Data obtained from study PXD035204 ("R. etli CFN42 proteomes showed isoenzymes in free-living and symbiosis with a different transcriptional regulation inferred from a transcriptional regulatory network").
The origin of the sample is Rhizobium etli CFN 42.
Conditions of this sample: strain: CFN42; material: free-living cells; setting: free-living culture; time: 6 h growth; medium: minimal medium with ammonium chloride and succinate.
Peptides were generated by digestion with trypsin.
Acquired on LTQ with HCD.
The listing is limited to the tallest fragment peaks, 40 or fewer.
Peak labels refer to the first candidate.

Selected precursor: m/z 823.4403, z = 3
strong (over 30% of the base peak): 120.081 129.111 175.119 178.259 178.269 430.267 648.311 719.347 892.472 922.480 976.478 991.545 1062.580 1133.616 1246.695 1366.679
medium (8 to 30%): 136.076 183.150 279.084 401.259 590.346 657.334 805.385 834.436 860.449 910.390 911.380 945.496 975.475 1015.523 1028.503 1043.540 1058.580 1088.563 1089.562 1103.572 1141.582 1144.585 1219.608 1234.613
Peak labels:
- y4, 430.27
- y10, 1043.54
- y11 +T, 1144.59
- b9, 805.39
- b11 +PL, 1015.52
- immonium Y, 136.08
Call: GVGYGTAAQPLPIVTGQDAEIPSVK, tentative, 60%